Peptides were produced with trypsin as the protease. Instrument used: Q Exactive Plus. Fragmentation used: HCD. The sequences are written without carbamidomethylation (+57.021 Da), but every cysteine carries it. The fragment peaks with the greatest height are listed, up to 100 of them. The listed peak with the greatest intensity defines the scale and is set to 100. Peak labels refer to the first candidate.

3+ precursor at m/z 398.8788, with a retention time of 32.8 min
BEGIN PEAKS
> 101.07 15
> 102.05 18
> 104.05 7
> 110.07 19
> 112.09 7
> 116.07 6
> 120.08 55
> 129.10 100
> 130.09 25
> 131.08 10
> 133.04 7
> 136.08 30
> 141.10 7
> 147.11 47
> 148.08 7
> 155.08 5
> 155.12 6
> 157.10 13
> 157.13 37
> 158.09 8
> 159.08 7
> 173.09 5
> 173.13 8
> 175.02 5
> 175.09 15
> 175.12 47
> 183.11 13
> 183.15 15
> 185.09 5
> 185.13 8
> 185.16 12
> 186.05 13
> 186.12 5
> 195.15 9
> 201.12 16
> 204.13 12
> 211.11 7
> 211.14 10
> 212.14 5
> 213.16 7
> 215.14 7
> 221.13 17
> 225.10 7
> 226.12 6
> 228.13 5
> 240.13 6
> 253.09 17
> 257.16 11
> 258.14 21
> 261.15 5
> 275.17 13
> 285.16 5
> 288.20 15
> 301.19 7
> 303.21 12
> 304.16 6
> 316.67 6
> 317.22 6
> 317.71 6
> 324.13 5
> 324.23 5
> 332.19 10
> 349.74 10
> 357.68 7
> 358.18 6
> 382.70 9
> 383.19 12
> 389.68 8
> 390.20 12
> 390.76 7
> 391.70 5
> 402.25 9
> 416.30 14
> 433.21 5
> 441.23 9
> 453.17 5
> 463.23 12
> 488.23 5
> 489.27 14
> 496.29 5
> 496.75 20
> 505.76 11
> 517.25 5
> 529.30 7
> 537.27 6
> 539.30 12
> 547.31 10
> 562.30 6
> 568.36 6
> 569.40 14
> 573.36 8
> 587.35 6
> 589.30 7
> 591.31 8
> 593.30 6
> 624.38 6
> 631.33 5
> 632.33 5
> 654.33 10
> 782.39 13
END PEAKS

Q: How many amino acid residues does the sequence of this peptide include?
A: Number of residues: 10.

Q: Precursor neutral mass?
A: Neutral mass: 1193.615 Da; formula: (m/z − 1.00728) × 3.

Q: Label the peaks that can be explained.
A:
175.12  y1
288.20  y2
402.25  y3
539.30  y4
654.33  y5
782.39  y6
391.70  y6++
441.23  y7++
505.76  y8++
562.30  y9++
185.13  b2
158.09  y1-NH3
382.70  y6-H2O++
383.19  y6-NH3++
496.75  y8-H2O++
157.13  a2
101.07  immonium Q
102.05  immonium E
110.07  immonium H
112.09  immonium R-NH3

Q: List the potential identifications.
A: ALEVQDHNIR, probability 99%

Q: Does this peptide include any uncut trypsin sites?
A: Zero.

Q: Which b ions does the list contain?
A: b2.